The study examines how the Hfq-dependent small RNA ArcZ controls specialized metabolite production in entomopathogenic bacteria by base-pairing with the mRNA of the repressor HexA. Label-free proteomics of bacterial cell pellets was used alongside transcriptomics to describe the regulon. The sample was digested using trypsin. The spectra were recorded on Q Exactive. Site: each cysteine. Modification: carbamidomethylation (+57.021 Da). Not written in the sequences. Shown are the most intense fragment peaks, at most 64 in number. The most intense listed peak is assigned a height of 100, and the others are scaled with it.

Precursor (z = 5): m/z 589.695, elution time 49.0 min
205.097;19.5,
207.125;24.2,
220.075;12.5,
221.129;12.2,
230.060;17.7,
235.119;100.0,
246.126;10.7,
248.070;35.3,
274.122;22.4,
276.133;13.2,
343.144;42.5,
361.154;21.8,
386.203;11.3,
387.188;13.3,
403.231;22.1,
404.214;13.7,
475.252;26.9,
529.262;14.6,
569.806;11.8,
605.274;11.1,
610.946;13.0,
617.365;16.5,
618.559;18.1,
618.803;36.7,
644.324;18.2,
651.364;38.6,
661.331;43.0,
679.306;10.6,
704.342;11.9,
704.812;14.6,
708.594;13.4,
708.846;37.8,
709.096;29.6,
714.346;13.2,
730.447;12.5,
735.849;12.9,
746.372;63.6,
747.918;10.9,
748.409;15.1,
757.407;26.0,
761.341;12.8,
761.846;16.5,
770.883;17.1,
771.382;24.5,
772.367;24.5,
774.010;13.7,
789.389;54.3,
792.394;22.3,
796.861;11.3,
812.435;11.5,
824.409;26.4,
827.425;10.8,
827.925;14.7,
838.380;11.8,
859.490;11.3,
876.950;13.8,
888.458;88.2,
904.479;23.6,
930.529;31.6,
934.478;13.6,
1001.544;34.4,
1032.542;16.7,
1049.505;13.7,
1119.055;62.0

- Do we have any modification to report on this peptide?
  None to report.

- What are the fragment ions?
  [(404.214, "y3 +QEK"), (475.252, "y4 +A"), (661.331, "y5 +W"), (789.389, "y6 +Q"), (888.458, "y7 +V"), (1001.544, "y8 +I"), (569.806, "y9^2 +H"), (812.435, "y14^2"), (876.950, "y15^2 +E"), (1119.055, "y19^2"), (746.372, "y19^3"), (824.409, "y21^3 +PH"), (274.122, "b2 +IC"), (361.154, "b3 +S"), (761.341, "b13^2"), (386.203, "y3-H2O"), (387.188, "y3-NH3"), (771.382, "y6-H2O"), (772.367, "y6-NH3"), (343.144, "b3-H2O"), (246.126, "a2"), (207.125, "int. PH-CO"), (220.075, "int. CS-CO"), (230.060, "int. CS-H2O"), (235.119, "int. PH"), (248.070, "int. CS"), (761.846, "b13^2 iso1")]

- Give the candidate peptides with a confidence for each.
  ICSIPHPSYHEEALATHIVQWAQEK 0.99

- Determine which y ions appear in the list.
  y3, y4, y5, y6, y7, y8, y9, y14, y15, y19 and y21.

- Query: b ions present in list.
  b2, b3 and b13.

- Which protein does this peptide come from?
  Cytosol non-specific dipeptidase (pepD, A0A6L9JLP9), residues 19 to 43.

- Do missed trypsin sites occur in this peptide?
  None present.